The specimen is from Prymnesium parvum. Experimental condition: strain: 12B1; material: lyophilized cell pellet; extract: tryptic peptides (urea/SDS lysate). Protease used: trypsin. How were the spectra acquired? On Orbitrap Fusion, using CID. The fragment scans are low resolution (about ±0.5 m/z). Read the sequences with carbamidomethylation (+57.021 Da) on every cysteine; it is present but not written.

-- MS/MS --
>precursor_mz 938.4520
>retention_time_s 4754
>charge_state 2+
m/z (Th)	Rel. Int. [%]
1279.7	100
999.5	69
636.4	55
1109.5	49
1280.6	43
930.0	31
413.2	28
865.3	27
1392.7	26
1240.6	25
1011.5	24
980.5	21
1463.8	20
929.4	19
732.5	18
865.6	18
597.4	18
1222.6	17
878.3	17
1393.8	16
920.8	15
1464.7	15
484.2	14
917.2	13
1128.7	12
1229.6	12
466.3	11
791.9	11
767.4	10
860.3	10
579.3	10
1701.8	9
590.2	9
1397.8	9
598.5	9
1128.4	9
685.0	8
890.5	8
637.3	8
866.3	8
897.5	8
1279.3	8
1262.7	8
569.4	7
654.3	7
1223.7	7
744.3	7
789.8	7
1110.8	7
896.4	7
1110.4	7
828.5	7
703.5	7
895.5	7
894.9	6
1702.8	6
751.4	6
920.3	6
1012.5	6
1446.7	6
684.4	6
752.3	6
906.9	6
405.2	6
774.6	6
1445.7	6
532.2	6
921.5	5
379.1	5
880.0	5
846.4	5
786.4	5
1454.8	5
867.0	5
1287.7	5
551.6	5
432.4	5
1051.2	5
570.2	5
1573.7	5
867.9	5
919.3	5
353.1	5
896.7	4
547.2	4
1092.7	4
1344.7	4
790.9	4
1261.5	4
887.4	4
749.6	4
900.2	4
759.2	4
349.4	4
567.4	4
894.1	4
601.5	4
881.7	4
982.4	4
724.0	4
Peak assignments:
432.4 y_3 +KER
636.4 y_5 +GF
751.4 y_6 +D
865.3 y_7 +N
980.5 y_8 +D
1109.5 y_9 +E
1222.6 y_10 +I
1279.7 y_11 +G
1392.7 y_12 +I
1463.8 y_13 +A
732.5 y_13(2+)
846.4 y_15(2+) +LD
413.2 b_4
484.2 b_5 +A
597.4 b_6 +I
654.3 b_7 +G
767.4 b_8 +I
896.4 b_9 +E
1011.5 b_10 +D
1240.6 b_12 +ND
1701.8 b_16
1261.5 y_11-18
1262.7 y_11-17
1445.7 y_13-18
1446.7 y_13-17
466.3 b_5-18
749.6 b_8-18
569.4 a_6
579.3 y_4 or b_6-18
929.4 prec-18(2+)
598.5 b_6 iso1
1012.5 b_10 iso1
1110.4 y_9 iso1
1280.6 y_11 iso1
1393.8 y_12 iso1
1464.7 y_13 iso1
1702.8 b_16 iso1
Possible peptides:
1. PSLDAIGIEDNDGFKER: 0.99
Mods: none
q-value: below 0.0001
Protein: AAA domain-containing protein (AB1Y20_020639, A0AB34JVR8)
Protein positions: 2-18
Neutral mass: 1874.889 Da
Order taken from the database: P1-S2, L3-D4, G13-F14, K15-E16